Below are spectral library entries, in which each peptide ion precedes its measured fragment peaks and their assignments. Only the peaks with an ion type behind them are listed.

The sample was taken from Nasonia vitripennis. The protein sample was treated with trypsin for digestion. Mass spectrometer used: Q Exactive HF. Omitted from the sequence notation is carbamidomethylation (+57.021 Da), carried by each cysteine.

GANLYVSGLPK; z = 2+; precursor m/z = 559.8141
(84.081 0.096) <immonium K-NH3>
(86.097 0.452) <immonium L/I>
(87.056 0.470) <immonium N>
(101.071 0.203) <a2+>
(129.066 0.247) <b2+>
(129.102 0.234) <y1-H2O+>
(136.076 0.355) <immonium Y>
(147.113 0.135) <y1+>
(200.139 0.288) <internal-NL-CO>
(226.154 0.141) <y2-H2O+>
(228.134 0.119) <internal-NL>
(243.108 0.688) <b3+>
(244.165 1.000) <y2+>
(328.197 0.182) <a4+>
(356.192 0.142) <b4+>
(414.270 0.083) <y4+>
(501.304 0.319) <y5+>
(600.371 0.551) <y6+>
(763.433 0.755) <y7+>
(876.513 0.136) <y8+>
Estimated confidence: very strong, 99%

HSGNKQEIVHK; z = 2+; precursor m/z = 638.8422
(110.072 1.000) <immonium H>
(129.103 0.391) <y1-H2O+>
(147.113 0.132) <y1+>
(225.098 0.600) <b2+>
(266.161 0.201) <y2-H2O+>
(284.172 0.709) <y2+>
(565.790 0.580) <b10++>
(570.310 0.175) <y10++>
(629.841 0.689) <precursor-H2O++>
(630.338 0.750) <precursor-H2O++ 13C>
(781.351 0.113) <b7+>
(894.448 0.125) <b8+>
(993.523 0.683) <b9+>
(1052.581 0.146) <y9+>
(1139.613 0.169) <y10+>
Estimated confidence: very strong, 99%